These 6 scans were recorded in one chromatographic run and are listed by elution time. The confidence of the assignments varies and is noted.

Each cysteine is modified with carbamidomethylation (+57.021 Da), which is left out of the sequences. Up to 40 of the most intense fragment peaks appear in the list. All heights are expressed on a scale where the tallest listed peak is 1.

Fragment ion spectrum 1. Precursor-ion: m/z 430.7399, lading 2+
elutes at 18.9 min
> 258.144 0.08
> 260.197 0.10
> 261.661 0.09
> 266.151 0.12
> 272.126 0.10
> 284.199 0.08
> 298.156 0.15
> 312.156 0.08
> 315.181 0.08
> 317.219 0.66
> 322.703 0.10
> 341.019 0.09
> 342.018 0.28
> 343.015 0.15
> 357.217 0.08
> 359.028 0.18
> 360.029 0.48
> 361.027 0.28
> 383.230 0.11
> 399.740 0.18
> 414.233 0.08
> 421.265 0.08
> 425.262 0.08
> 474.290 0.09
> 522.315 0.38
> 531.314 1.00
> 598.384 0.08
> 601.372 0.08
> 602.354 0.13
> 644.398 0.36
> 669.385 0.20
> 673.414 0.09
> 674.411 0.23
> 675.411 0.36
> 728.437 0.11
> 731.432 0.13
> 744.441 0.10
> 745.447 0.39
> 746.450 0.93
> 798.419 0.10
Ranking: {"ESLVDGIK": "good, 85%"}
Mass error: +0.2 ppm
What each peak is: y2 260.197, VDG internal 272.126, b3-18 312.156, y3 317.219, y6^2 322.703, y7-18^2 357.217, y4-18 414.233, y5 531.314, y6 644.398, y7 731.432

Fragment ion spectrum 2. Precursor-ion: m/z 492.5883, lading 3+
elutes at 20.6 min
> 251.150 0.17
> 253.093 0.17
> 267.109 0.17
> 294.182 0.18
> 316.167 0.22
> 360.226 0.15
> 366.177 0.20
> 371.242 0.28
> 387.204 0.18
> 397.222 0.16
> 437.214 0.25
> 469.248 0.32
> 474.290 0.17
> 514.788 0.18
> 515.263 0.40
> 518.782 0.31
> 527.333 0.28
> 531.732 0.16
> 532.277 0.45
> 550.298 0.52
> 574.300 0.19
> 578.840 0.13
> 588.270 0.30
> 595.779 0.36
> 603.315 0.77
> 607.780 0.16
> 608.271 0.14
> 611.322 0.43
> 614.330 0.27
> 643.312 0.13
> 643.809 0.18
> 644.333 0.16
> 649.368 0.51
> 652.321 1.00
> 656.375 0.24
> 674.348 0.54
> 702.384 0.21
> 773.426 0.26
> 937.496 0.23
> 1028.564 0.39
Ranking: {"STPFAAQVAAGDAAAK": "good, 90%"}
Mass error: +1.0 ppm
What each peak is: PFA internal 316.167, y4 360.226, y9^2 387.204, PFAAQ internal 515.263, y6 532.277, y7 603.315, PFAAQV internal 614.330, y14^2 644.333, y8 674.348, y9 773.426
Further peaks fit a co-eluting peptide: EHVALVVGQVSGHEGVPVR (4+, m/z 493.02): b2 267.109, b3 366.177, y3 371.242, b4 437.214, y5 527.333, b5 550.298, b6 649.368, y6 656.375, y9 937.496

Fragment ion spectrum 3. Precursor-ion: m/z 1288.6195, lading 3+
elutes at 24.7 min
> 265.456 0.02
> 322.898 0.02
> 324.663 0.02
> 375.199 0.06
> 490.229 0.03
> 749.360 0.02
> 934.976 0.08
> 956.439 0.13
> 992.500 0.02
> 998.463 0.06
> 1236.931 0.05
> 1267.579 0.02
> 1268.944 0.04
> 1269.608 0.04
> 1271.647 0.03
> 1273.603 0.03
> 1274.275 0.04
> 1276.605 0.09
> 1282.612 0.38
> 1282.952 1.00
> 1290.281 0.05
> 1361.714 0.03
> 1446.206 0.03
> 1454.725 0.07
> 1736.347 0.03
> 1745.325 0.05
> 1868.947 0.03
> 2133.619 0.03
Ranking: {"SREGGGPVTDGETRPGVPMDESTRPGVPIEALEDEAR": "tentative, 60%"}
What each peak is: y3 375.199, y4 490.229, y17^2 934.976, b10 956.439, y18^2 992.500, b20^2 998.463, precursor-18^3 1282.612, precursor-17^3 1282.952, y27-17^2 1446.206, y27^2 1454.725, b34-18^2 1736.347, b34^2 1745.325, y17 1868.947

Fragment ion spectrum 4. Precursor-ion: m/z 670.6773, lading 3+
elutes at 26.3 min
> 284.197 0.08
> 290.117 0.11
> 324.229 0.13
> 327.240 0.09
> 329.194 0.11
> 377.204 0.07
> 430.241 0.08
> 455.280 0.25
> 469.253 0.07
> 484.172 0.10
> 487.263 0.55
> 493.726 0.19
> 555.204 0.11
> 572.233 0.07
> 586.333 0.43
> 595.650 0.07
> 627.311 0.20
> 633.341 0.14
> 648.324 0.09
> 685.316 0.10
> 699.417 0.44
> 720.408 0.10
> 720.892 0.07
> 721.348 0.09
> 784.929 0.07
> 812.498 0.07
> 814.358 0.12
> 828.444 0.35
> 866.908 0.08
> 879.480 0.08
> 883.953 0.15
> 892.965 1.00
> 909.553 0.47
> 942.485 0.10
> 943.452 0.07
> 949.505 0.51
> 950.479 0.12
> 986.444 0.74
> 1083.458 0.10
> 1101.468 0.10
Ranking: {"QQEDALEEGTPIIVGTPGR": "firm, 99%"}
Mass error: +1.8 ppm
What each peak is: PII internal 324.229, y3 329.194, y4 430.241, y9^2 455.280, y5-18 469.253, b4-17 484.172, y5 487.263, b5-17 555.204, b5 572.233, y6 586.333, b6 685.316, y7 699.417, y8 812.498, b7 814.358, y9 909.553, b10-18 1083.458, b10 1101.468

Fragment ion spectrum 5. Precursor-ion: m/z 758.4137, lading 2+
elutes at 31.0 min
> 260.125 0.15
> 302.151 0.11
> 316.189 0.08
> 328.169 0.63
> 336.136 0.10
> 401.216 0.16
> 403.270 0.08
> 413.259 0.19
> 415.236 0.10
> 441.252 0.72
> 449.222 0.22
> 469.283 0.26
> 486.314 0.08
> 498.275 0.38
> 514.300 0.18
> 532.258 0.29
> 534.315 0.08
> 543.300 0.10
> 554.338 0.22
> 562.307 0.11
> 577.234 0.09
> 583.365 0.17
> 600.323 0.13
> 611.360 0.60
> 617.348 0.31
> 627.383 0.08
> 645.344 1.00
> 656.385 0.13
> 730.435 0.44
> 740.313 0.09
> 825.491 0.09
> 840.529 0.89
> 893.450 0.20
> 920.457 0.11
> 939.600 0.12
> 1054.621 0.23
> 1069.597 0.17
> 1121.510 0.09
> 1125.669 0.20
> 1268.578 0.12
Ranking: {"SATMADVPVLVVSAR": "good, 90%"}
Mass error: +0.1 ppm
What each peak is: b3 260.125, y4-17 415.236, y5-17 514.300, y11-18^2 554.338, b6 577.234, y6-17 627.383, y8 840.529, y9 939.600, y10 1054.621, y11 1125.669

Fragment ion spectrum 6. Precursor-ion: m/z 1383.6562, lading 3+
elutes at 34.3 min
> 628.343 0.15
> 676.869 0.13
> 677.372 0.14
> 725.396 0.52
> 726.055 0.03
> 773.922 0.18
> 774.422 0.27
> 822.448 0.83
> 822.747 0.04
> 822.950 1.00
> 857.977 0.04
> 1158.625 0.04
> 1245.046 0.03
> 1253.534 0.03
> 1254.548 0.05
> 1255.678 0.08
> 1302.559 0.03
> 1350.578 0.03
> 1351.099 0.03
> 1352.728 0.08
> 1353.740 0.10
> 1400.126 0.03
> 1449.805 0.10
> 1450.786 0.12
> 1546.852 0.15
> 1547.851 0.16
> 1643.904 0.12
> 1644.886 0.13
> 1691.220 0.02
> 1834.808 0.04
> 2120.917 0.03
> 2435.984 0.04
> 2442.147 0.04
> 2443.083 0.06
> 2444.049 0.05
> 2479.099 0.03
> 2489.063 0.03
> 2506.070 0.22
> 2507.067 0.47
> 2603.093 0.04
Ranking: {"GLDDIEM(+15.99)DDVDMDRVVGLDGEEAPPPPPPPAQGITAFTR": "tentative, 40%", "GLDDIEMDDVDM(+15.99)DRVVGLDGEEAPPPPPPPAQGITAFTR": "speculative, 20%"}
Too few site-determining ions to place the modification firmly.
What each peak is, taking the likeliest candidate: y12^2 628.343, y13^2 676.869, y13^2 iso1 677.372, y14^2 725.396, y15^2 773.922, y15^2 iso1 774.422, y16^2 822.448, y16^2 iso1 822.950, y17^2 857.977, y11 1158.625, b23^2 1253.534, y12 1255.678, b25^2 1350.578, y13 1352.728, y13 iso1 1353.740, y14 1449.805, y15 1546.852, y15 iso1 1547.851, y16 1643.904, b16 1834.808, b23-17 2489.063, b23 2506.070, b23 iso1 2507.067, b24 2603.093

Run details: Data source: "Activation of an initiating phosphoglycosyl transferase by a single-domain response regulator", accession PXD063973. Source organism: Myxococcus xanthus DK 1622. Conditions of this sample: strain: DK1622 background; material: cells. The peptides result from digestion with trypsin. Spectra were recorded on Orbitrap Exploris 480 using HCD fragmentation.